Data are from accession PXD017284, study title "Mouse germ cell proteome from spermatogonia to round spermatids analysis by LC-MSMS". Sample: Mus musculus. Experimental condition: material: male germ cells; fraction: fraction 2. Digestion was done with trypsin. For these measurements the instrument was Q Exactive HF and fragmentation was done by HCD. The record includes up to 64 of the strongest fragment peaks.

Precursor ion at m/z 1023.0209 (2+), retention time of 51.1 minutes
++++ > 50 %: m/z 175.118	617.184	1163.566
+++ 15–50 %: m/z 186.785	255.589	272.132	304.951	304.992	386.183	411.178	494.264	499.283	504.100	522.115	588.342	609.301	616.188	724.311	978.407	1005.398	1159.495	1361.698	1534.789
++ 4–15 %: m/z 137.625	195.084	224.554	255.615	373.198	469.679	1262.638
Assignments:
  175.118 y1
  494.264 y4
  609.301 y5
  1163.566 y10
  1262.638 y11
  1361.698 y12
  386.183 b3
Peptide: TFHGAGLVVPVDKN(+0.98)DVGYR (0.90)
Modified residues: deamidation on N14 | Precursor error: -5.2 ppm | Share of listed intensity explained: 33% | Taxon: Mus musculus | Order not shown by the fragments: T1-H3, G4-L7, P10-N14, V16-Y18